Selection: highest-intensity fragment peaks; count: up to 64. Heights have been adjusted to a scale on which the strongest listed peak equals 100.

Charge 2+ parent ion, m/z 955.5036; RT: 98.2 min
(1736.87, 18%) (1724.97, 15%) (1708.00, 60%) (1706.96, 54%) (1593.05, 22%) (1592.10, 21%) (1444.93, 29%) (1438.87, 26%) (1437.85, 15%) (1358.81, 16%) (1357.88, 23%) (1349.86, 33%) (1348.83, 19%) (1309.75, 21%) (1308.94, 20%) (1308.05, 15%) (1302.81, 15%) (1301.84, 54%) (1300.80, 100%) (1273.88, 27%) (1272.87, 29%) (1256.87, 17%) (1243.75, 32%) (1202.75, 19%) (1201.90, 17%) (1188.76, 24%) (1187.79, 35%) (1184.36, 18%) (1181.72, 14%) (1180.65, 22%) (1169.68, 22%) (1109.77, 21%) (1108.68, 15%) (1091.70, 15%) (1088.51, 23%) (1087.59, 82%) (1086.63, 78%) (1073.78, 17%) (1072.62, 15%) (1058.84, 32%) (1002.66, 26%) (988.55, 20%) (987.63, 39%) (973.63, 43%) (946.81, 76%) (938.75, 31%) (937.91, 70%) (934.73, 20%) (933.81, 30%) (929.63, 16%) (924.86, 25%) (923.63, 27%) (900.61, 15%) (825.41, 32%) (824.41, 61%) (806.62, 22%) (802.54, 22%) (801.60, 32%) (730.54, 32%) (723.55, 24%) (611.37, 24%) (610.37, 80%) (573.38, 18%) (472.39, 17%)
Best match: RLSPFETGVVTIGSFDGK
ID confidence: high, 99%
Modified residues: none | Theoretical neutral mass: 1908.9945 Da | Error: -1.0 ppm | Share of listed intensity explained: 55% | Bonds covered: 10 of 17 | Taxon: Staphylococcus aureus | Observed mass: 1908.993 Da | Residues whose order the peaks leave open: R1-F5, T7-V9, G17-K18
Fragment assignments: [(573.38, "a5"), (610.37, "y6"), (611.37, "y6 13C"), (723.55, "y7"), (730.54, "b6"), (824.41, "y8"), (825.41, "y8 13C"), (923.63, "y9"), (946.81, "precursor-H2O++"), (987.63, "b9"), (988.55, "b9 13C"), (1086.63, "b10"), (1169.68, "b11-H2O"), (1180.65, "y12"), (1181.72, "y12 13C"), (1187.79, "b11"), (1188.76, "b11 13C"), (1300.80, "b12"), (1301.84, "b12 13C"), (1309.75, "y13"), (1357.88, "b13"), (1358.81, "b13 13C"), (1438.87, "y14-H2O"), (1444.93, "b14"), (1592.10, "b15"), (1593.05, "b15 13C"), (1706.96, "b16"), (1708.00, "b16 13C"), (1736.87, "y17-NH3")]

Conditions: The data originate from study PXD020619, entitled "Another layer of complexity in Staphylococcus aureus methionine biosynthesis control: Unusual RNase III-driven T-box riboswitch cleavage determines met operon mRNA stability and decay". Organism: Staphylococcus aureus subsp. aureus str. Newman. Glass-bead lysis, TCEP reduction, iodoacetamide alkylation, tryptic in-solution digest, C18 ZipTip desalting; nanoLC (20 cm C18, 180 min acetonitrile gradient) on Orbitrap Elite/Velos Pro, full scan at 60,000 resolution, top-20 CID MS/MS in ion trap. Sample details: strain: Newman; material: cells; medium: chemically defined medium without methionine; treatment: methionine addition after methionine deprivation; dose: 10 mM methionine; time: 240 min after methionine addition; method: Orbitrap Elite, label-free. Cleavage enzyme: trypsin. Fragmented by CID. Fragment m/z values are accurate only to about 0.5.